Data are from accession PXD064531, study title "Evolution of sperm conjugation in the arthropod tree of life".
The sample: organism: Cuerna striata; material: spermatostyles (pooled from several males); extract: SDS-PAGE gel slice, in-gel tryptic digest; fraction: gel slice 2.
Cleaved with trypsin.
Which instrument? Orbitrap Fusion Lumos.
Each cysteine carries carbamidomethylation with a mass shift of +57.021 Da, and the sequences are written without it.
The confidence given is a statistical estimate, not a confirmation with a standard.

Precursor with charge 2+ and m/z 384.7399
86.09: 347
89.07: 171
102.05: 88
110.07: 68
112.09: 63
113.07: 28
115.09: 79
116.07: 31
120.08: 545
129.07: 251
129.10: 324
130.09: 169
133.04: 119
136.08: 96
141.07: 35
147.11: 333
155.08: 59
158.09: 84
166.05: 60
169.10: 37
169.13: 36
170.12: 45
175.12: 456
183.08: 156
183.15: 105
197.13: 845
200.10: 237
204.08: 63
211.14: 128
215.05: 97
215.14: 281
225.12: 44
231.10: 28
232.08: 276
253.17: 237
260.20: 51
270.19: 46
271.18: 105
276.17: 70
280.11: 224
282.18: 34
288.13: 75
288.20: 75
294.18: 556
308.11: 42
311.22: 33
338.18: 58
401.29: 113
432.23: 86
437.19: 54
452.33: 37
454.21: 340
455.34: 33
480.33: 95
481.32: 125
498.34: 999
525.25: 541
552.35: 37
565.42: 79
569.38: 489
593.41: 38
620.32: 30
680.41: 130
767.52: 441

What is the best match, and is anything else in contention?
  AQAPLLR: 99%

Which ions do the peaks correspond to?
175.12	y1
288.20	y2
401.29	y3
498.34	y4
569.38	y5
200.10	b2
158.09	y1-NH3
270.19	y2-H2O
271.18	y2-NH3
480.33	y4-H2O
481.32	y4-NH3
552.35	y5-NH3
680.41	y6-NH3
183.08	b2-NH3
282.18	int. APL
112.09	immonium R-NH3

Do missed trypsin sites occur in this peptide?
Missed cleavages: none.